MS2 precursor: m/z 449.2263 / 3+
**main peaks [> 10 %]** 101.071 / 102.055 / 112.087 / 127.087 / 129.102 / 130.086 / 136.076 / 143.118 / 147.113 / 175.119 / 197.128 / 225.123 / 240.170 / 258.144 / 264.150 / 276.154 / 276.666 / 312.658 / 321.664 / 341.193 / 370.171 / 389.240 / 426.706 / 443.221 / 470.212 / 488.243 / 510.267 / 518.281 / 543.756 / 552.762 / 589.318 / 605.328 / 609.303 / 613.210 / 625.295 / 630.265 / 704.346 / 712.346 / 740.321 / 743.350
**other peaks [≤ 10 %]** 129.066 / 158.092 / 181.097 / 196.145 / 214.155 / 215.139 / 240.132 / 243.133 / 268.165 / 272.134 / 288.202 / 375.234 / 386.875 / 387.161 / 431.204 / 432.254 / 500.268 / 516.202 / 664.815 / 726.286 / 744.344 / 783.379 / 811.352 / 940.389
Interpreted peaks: a1 at 101.071; immonium E at 102.055; immonium R-17 at 112.087; y1-18 at 129.102; y1-17 at 130.086; y1 at 147.113; a2 at 214.155; internal LE-28 at 215.139; b2-17 at 225.123; internal LE at 243.133; y2-18 at 258.144; b4(2+) at 264.150; internal RD at 272.134; y2 at 276.154; b5-18(2+) at 312.658; b5(2+) at 321.664; b6-18(2+) at 370.171; internal RDN[+0.9840] at 387.161; y3 at 389.240; precursor-18(3+) at 443.221; b8-18(2+) at 470.212; y8(2+) at 488.243; y4-18 at 500.268; b4-17 at 510.267; internal ERDN[+0.9840] at 516.202; y4 at 518.281; y9-18(2+) at 543.756; y9(2+) at 552.762; y5 at 589.318; y10(2+) at 609.303; b5-17 at 625.295; y6 at 704.346; b6-17 at 740.321; b7-17 at 811.352
Suggested sequence: QLERDN[+0.9840]AELEK, probability 0.99
Modifications: deamidation on N6
Molecular formula: C55H92N16O23
Intensity explained: 53%
Cleavages seen: 10 of 10
Protein's organism: Homo sapiens
Residues whose order the peaks leave open: none

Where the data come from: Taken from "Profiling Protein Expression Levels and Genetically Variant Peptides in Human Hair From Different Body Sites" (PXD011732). This one is from Homo sapiens. Digested with trypsin. MS/MS on Q Exactive, fragmentation by HCD.